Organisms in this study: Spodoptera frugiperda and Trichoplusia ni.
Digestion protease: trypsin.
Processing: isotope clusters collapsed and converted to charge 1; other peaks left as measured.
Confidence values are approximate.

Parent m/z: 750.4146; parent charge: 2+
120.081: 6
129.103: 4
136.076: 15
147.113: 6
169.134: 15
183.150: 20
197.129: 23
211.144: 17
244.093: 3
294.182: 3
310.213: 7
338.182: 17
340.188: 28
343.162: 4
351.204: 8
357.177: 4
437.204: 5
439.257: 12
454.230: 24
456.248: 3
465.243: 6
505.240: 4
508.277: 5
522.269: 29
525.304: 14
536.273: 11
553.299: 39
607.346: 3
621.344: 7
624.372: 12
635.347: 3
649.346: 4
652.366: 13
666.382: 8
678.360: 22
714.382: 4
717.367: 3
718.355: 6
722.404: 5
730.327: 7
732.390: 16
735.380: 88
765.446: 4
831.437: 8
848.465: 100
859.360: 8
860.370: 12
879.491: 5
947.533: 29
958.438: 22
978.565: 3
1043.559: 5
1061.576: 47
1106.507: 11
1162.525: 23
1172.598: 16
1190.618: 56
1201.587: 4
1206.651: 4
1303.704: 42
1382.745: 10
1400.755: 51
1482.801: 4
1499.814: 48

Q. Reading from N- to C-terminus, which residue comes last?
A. Lysine, written K.

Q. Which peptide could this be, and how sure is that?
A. VPLENVLGGVGNGFK - 99%

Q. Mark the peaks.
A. 147.113 (y1), 294.182 (y2), 351.204 (y3), 465.243 (y4), 522.269 (y5), 678.360 (y7), 735.380 (y8), 848.465 (y9), 947.533 (y10), 1061.576 (y11), 1190.618 (y12), 1303.704 (y13), 1400.755 (y14), 197.129 (b2), 310.213 (b3), 439.257 (b4), 553.299 (b5), 652.366 (b6), 765.446 (b7), 879.491 (b9), 978.565 (b10), 1206.651 (b13), 129.103 (y1-H2O), 505.240 (y5-NH3), 718.355 (y8-NH3), 831.437 (y9-NH3), 1172.598 (y12-H2O), 1382.745 (y14-H2O), 536.273 (b5-NH3), 635.347 (b6-NH3), 169.134 (a2), 525.304 (a5), 624.372 (a6), 183.150 (internal PL-CO), 211.144 (internal PL), 244.093 (internal EN), 340.188 (internal PLE), 343.162 (internal ENV), 357.177 (internal LEN), 454.230 (internal PLEN), 456.248 (internal LENV), 666.382 (internal PLENVL), 120.081 (immonium F)

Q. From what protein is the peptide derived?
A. Very long-chain specific acyl-CoA dehydrogenase, mitochondrial (LOC113500974, A0A7E5WBC8, Trichoplusia ni), residues 298 to 312.

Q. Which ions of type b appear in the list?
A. b2, b3, b4, b5, b6, b7, b9, b10 and b13.

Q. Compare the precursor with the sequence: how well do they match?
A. A theoretical m/z of 750.4145 puts the error at +0.2 ppm.

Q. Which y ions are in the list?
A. y1, y2, y3, y4, y5, y7, y8, y9, y10, y11, y12, y13 and y14.